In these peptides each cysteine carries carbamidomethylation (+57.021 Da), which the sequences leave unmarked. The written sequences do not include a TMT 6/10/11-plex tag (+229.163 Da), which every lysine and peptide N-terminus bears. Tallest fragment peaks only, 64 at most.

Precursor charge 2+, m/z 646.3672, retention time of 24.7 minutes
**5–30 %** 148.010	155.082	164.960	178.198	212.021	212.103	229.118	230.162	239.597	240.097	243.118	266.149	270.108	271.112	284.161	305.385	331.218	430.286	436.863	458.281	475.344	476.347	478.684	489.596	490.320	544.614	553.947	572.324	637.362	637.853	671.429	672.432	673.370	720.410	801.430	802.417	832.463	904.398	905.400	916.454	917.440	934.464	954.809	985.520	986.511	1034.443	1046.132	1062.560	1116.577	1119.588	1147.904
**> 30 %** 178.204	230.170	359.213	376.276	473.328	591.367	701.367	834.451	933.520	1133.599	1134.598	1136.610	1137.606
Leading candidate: EVNETNK
Reliability: firm, 99%
Modifications: only the fixed ones | Molecular formula: C49[13C]8H96N12[15N]2O19 | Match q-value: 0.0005 | Organism: Mus musculus | Neutral mass: 1290.720 Da
Fragment assignments:
230.170	intact tag
376.276	y1
359.213	b1
834.451	y5
933.520	y6
591.367	y3
701.367	b4
572.324	b3
331.218	a1
637.853	precursor-NH3²⁺
720.410	y4
458.281	b2
490.320	y2
430.286	a2
637.362	precursor-H2O²⁺
802.417	b5
916.454	b6
673.370	a4

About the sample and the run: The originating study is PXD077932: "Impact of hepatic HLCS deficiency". The sample is from Mus musculus. Experimental condition: run type: fraction series; material: liver; genotype: Hlcs floxed; time: 24 h fasted; tmt mix: eGFP-injected control and iCre-injected Hlcs liver knockout; fraction: 22. Digestion enzyme: trypsin. Tandem mass spectra were obtained on Orbitrap Fusion Lumos by means of HCD fragmentation.